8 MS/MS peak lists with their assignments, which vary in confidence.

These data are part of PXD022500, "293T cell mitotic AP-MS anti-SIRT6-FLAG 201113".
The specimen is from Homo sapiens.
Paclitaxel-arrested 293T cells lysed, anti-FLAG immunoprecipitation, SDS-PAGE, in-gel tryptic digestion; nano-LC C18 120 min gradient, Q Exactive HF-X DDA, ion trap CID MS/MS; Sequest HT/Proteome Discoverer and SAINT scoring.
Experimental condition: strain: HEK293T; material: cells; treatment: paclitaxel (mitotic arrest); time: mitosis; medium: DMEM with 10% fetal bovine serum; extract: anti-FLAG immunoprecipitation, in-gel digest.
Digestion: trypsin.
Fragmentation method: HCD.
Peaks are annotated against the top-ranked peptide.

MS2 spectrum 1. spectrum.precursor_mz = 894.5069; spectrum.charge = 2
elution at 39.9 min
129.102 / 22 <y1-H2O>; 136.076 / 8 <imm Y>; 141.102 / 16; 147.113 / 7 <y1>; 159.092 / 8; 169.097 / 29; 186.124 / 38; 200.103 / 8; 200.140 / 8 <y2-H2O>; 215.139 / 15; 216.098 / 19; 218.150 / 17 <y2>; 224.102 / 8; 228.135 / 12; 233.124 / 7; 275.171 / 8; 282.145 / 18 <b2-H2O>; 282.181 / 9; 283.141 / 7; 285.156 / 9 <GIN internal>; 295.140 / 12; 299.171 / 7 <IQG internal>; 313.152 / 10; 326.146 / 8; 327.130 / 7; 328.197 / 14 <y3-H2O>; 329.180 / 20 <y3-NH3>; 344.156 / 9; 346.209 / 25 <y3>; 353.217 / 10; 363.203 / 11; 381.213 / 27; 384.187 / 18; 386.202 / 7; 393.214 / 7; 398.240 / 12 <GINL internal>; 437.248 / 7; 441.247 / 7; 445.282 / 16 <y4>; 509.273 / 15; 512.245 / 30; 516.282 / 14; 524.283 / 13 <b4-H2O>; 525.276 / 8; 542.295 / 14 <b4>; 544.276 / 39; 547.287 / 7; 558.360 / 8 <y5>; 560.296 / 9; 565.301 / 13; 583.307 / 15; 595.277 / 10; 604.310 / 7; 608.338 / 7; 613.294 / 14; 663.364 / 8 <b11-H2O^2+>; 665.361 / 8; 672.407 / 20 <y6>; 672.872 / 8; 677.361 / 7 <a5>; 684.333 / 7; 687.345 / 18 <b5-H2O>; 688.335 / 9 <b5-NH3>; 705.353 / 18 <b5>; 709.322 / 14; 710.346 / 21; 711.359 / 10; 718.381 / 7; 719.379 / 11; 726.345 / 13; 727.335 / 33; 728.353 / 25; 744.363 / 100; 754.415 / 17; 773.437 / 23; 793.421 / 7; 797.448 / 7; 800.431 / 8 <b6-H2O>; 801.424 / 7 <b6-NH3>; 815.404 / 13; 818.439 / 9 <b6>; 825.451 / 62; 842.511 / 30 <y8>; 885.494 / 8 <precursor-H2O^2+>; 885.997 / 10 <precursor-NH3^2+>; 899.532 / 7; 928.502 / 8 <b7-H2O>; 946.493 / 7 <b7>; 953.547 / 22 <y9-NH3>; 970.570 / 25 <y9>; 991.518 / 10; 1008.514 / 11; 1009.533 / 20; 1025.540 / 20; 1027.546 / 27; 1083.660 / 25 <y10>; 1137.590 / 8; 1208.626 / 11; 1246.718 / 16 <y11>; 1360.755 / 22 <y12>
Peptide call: (+57.02)-EIKNYIQGINLVQAK
ID confidence: 0.40
Other candidates: EIK(+57.02)NYIQGINLVQAK, 0.25; E(+57.02)IKNYIQGINLVQAK, 0.05; another sequence or form, 0.30
Positional isomers that this scan does not fully resolve.

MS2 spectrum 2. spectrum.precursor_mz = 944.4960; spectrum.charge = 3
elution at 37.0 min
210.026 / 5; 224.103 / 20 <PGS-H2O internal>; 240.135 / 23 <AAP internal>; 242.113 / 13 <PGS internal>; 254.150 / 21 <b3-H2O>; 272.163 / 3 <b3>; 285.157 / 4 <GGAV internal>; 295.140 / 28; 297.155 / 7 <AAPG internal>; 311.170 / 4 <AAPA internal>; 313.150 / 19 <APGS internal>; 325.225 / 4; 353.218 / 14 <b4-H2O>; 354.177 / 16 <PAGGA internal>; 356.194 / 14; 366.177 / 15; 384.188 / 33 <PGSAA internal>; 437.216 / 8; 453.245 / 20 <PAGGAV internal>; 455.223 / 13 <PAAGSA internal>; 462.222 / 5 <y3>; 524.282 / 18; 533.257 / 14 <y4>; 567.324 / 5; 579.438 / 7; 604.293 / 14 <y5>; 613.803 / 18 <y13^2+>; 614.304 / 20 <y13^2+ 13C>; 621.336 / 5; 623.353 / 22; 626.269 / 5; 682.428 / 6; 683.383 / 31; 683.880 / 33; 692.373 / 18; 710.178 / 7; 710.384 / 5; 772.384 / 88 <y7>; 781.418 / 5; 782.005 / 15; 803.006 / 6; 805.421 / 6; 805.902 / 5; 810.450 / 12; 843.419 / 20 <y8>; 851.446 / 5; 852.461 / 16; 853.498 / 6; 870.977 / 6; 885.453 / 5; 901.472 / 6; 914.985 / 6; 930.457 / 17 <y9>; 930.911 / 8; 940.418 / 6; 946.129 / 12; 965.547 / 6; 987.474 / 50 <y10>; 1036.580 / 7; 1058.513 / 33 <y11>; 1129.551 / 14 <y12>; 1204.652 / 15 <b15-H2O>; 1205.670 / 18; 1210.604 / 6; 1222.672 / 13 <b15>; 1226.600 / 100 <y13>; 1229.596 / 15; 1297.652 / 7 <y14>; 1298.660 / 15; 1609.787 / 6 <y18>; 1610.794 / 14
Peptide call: LASVPAGGAVAVSAAPGSAAPAAGSAPAAAE(+57.02)EK
ID confidence: 0.20
Other candidates: LASVPAGGAVAVSAAPGSAAPAAGSAPAAAEE(+57.02)K, 0.15; another sequence or form, 0.65
Positional isomers that this scan does not fully resolve.

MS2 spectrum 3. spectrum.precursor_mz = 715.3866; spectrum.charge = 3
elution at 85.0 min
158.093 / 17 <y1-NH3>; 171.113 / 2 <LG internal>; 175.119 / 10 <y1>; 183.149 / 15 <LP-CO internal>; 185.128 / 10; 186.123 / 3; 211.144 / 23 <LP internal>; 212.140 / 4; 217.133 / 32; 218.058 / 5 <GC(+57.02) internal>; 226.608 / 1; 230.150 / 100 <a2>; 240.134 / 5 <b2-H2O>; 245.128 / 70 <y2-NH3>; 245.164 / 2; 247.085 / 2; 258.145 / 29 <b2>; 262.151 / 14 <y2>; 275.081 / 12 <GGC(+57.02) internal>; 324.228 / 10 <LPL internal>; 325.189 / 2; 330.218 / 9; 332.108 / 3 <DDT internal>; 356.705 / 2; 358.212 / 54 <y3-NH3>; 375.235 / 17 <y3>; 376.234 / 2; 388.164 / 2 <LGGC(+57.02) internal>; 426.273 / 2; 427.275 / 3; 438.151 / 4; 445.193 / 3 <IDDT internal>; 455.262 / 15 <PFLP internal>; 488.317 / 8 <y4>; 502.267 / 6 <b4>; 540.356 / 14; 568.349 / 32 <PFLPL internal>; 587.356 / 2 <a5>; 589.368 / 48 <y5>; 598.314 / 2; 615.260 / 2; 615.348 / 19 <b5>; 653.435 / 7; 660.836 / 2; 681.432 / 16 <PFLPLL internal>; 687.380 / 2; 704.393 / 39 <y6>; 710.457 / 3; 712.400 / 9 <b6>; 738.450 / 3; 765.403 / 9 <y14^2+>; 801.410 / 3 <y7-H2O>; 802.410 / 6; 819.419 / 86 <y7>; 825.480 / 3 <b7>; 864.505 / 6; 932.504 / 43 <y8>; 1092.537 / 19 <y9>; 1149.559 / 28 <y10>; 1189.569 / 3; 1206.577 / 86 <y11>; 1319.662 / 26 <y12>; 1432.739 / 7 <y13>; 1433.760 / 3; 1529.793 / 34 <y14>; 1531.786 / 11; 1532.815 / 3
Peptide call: (+57.02)-TVPFLPLLGGC(+57.02)IDDTILSR
ID confidence: 0.50
Other candidates: another sequence or form, 0.50

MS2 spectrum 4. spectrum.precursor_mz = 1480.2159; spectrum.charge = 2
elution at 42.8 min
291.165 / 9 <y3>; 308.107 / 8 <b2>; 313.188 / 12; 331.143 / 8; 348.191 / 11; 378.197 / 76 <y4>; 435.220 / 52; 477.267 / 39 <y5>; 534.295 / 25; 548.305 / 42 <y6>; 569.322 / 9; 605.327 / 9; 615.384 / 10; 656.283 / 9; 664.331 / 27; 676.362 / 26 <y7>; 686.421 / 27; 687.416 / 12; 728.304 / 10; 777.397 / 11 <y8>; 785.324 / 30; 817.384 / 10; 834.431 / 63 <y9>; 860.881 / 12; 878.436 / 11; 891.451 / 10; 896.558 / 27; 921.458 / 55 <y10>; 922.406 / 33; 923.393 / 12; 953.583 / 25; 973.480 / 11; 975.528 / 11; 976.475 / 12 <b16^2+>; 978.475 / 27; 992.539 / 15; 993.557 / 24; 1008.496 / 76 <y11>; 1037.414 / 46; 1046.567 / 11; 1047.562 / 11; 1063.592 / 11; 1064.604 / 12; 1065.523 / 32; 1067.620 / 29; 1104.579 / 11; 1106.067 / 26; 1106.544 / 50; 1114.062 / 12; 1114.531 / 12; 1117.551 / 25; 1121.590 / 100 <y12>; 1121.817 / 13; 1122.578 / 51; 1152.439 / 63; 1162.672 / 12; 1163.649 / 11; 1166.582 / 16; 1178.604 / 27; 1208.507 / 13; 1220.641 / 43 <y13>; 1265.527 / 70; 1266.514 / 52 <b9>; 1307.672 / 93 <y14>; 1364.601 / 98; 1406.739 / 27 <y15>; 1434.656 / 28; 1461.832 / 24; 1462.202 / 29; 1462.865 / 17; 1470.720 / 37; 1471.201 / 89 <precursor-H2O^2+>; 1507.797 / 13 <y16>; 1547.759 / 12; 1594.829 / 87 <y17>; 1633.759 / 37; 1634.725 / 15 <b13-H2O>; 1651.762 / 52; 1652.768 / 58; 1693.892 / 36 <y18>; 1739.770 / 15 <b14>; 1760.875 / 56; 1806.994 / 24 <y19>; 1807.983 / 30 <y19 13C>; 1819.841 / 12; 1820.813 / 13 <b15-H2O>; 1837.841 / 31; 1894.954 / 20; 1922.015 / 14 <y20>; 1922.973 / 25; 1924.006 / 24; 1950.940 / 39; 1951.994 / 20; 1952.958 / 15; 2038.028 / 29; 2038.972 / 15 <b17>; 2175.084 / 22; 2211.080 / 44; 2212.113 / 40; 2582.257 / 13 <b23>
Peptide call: FC(+57.02)K(+58.01)YEHDDIVSTVSVLSSGTQAVSGSK
ID confidence: 0.35
Other candidates: another sequence or form, 0.65

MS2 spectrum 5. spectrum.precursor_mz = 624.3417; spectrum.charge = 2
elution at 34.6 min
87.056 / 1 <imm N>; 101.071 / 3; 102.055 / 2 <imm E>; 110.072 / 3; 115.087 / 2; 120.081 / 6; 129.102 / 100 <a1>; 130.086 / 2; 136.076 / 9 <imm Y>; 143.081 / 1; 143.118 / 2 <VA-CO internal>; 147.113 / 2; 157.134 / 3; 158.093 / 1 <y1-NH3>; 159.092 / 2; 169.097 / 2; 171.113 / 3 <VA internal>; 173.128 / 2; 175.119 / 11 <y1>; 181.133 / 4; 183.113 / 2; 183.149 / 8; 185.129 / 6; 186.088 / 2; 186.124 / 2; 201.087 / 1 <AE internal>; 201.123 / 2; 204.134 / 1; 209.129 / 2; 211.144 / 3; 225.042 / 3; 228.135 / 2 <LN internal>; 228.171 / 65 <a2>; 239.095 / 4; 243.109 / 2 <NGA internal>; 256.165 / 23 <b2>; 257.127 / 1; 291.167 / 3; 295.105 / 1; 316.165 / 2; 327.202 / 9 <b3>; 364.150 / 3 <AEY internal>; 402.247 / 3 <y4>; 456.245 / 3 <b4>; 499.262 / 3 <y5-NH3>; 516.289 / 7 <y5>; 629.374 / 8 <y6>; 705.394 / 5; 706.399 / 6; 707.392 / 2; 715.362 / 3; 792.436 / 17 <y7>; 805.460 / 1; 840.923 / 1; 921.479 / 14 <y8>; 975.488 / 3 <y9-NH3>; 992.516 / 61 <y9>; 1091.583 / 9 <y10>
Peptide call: (+57.02)-VVAEYLNGAVR
ID confidence: 0.85
Other candidates: another sequence or form, 0.15

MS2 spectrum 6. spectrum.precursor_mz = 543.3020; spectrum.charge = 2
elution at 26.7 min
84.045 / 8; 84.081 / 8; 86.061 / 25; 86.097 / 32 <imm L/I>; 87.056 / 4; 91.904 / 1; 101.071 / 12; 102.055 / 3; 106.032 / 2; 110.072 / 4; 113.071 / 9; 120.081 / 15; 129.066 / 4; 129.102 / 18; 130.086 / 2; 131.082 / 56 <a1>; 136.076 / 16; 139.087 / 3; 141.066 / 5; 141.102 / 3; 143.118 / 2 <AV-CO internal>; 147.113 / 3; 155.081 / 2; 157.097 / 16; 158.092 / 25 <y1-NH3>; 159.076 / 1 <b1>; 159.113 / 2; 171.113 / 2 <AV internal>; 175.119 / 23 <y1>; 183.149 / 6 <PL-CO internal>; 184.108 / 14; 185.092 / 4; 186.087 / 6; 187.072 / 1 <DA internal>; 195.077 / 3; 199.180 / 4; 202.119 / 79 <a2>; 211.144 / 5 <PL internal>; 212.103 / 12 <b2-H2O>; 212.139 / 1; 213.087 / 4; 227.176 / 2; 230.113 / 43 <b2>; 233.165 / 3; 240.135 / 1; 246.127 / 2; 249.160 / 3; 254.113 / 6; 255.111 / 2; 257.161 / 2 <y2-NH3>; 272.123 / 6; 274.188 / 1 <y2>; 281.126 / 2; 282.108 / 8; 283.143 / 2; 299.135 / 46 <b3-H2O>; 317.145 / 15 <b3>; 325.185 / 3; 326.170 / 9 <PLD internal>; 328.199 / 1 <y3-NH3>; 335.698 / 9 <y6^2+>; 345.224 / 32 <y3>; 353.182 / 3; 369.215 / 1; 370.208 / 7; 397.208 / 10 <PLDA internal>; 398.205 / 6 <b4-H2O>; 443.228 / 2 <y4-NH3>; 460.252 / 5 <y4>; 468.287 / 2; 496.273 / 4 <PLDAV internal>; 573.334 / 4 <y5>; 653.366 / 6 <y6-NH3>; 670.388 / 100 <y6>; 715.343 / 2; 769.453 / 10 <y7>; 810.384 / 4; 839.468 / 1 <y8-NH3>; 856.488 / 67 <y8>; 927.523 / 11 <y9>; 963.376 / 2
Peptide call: (+57.02)-TASVPLDAVR
ID confidence: 0.85
Other candidates: another sequence or form, 0.15

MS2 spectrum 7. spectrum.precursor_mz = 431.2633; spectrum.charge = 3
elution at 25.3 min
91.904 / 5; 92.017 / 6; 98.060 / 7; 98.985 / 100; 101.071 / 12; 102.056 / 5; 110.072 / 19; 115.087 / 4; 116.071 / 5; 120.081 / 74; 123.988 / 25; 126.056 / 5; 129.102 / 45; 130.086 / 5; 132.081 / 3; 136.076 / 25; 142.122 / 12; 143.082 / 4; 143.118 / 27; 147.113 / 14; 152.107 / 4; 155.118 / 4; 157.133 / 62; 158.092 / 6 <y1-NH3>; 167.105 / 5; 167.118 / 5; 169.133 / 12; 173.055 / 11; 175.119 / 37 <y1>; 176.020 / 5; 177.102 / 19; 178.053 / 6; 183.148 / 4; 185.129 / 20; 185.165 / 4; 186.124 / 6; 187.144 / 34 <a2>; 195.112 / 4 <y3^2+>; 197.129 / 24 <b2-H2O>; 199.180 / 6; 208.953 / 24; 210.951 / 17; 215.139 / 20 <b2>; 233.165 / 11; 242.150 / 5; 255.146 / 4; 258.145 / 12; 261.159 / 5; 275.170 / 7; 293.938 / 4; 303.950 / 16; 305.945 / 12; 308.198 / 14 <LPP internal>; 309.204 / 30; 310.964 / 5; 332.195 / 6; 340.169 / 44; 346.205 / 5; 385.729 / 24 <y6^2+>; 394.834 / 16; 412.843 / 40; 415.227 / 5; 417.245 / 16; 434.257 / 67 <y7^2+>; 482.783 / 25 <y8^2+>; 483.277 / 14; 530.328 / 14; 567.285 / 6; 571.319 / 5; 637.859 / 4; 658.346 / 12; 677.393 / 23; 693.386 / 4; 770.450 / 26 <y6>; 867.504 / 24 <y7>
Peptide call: LTLPPPK(+57.02)VVDR
ID confidence: 0.55
Other candidates: LTLPPPKVVD(+57.02)R, 0.15; another sequence or form, 0.30
Positional isomers that this scan does not fully resolve.

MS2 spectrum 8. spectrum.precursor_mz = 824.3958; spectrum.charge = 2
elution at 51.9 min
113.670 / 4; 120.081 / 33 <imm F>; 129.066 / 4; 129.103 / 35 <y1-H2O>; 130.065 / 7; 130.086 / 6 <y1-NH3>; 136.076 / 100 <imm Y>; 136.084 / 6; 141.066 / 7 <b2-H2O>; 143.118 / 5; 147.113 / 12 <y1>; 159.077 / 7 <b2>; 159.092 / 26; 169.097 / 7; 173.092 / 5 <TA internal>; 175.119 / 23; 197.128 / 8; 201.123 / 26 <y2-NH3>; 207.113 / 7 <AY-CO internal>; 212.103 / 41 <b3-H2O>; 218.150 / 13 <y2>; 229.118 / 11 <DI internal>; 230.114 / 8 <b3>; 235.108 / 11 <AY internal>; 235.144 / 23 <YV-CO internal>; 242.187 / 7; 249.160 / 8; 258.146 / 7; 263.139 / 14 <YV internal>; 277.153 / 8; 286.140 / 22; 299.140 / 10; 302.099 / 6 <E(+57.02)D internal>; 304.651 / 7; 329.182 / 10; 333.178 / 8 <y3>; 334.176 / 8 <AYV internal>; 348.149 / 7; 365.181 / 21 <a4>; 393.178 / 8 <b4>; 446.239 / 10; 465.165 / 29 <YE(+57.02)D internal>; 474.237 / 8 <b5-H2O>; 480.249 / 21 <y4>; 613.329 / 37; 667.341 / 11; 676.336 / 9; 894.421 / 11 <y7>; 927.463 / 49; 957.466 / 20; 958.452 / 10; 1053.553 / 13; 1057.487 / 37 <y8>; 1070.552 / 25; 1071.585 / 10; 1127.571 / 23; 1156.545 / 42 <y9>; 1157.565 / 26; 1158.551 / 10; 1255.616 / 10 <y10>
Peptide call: GTAYVVYE(+57.02)DIFDAK
ID confidence: 0.35
Other candidates: GTAYVVYED(+57.02)IFDAK, 0.35; another sequence or form, 0.30
Positional isomers that this scan does not fully resolve.